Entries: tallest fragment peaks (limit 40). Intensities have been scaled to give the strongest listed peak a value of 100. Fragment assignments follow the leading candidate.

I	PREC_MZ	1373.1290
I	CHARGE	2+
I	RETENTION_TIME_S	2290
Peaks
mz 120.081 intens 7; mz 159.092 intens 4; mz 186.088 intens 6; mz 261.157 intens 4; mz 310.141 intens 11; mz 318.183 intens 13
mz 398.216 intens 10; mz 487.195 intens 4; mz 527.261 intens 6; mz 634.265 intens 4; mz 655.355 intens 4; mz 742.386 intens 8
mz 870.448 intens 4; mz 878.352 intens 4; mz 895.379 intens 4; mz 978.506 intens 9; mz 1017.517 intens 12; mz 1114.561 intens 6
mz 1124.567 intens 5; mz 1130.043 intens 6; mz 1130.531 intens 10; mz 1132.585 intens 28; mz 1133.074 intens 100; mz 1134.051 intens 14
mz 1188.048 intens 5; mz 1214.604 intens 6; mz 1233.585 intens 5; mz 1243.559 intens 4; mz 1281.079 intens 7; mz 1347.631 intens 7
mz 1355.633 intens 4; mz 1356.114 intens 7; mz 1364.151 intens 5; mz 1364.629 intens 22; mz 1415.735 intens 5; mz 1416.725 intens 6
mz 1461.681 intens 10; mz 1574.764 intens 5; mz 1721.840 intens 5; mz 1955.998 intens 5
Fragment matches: y(3) +GGK 261.16; y(4) +H 398.22; y(5) +E 527.26; y(6) +K 655.36; y(7) +S 742.39; y(8) +Q 870.45; y(9) +F 1017.52; y(11) +TD 1233.59; y(12) +N 1347.63; y(13) +N 1461.68; y(14) +L 1574.76; y(15) +F 1721.84; y(19)^2+ 1130.04; b(2) +GQ 186.09; b(4) +WD 487.20; b(5) +F 634.27; b(7) +NF 895.38; b(7)-NH3 878.35; immonium F 120.08; immonium W 159.09
Shortlist: {"GQWDFNFEFLNNTDFQSKEHGGK": "99%"}
Modified residues: none | Chemical formula: C124H169N33O39 | Precursor error: +6.5 ppm | Protein: Porin (DVU_0799, Q72DY0)

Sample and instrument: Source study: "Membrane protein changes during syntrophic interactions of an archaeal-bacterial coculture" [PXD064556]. The study covers Nitratidesulfovibrio vulgaris str. Hildenborough and Methanococcus maripaludis S2. Sample conditions: material: whole cells; medium: CCMA medium, anaerobic, 37 °C; time: stationary phase. Digest: trypsin. Acquisition details: instrument Orbitrap Exploris 480, fragmentation HCD.